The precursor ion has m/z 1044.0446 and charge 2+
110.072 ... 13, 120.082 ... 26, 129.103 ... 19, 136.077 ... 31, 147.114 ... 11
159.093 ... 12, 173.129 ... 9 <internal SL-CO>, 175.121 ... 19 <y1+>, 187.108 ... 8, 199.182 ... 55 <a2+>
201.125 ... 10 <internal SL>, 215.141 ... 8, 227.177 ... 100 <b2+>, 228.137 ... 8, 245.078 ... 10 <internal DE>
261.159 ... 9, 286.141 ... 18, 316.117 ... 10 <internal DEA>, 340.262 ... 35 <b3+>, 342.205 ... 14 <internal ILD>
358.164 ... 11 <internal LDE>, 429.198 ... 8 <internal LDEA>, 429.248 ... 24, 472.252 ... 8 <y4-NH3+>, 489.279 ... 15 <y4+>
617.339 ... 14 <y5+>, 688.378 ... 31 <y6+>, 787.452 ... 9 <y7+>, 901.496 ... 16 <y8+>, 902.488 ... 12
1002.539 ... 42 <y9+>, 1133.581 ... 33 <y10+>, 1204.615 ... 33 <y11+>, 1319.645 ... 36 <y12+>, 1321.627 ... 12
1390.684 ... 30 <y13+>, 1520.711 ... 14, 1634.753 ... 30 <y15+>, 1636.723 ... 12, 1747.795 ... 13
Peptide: LIILDEADAMTNVAQNSLR
Match probability: 99%
Molecular formula: C88H151N25O31S | Calculated monoisotopic mass: 2086.0729 Da | Error: +0.9 ppm | Intensity explained: 70% | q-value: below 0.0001 | Organism: Candida albicans

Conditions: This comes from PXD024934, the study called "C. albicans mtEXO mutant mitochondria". Taxonomy: Candida albicans. Conditions of this sample: material: isolated mitochondria; extract: FASP trypsin digest. Proteolytic enzyme: trypsin. For these measurements the instrument was LTQ Orbitrap Elite and fragmentation was done by HCD.